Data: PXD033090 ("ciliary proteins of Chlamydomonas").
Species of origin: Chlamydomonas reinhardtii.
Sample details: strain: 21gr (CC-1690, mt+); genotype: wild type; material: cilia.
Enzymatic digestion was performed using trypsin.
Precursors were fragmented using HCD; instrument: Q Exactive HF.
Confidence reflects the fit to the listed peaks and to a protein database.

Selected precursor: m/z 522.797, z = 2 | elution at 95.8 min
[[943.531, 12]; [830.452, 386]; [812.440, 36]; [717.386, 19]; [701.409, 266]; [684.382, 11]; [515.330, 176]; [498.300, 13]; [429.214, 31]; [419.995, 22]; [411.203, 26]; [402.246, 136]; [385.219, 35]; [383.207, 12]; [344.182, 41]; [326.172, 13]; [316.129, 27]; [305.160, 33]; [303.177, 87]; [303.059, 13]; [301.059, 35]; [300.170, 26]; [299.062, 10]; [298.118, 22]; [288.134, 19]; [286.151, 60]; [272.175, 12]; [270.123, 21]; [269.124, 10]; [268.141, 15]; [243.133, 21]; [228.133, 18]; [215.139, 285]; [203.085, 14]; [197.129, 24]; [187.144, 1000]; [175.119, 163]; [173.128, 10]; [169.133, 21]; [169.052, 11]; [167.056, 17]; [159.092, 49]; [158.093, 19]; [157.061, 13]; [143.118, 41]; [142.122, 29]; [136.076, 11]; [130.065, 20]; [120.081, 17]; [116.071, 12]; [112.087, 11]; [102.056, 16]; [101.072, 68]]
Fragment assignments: Imm-Q at 101.072 | Imm-E at 102.056 | Imm-R-NH3 at 112.087 | y1-NH3 at 158.093 | Imm-W at 159.092 | y1 at 175.119 | a2 at 187.144 | b2-H2O at 197.129 | b2 at 215.139 | internal VQ at 228.133 | internal LE at 243.133 | internal WL-CO at 272.175 | y2-NH3 at 286.151 | internal EW-CO at 288.134 | internal EW-H2O at 298.118 | internal WL at 300.170 | y2 at 303.177 | internal EW at 316.129 | b3-H2O at 326.172 | b3 at 344.182 | y3-NH3 at 385.219 | y3 at 402.246 | internal LEW-H2O at 411.203 | internal LEW at 429.214 | y4-NH3 at 498.300 | y4 at 515.330 | y5-NH3 at 684.382 | y5 at 701.409 | y6-H2O at 812.440 | y6 at 830.452 | y7 at 943.531
What it could be:
* TLEWLVQR [very strong]
Mods: none
Intensity explained: 88%
Backbone bonds with an ion: 7 of 7
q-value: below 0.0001
Measured neutral mass: 1043.579 Da
Order not shown by the fragments: none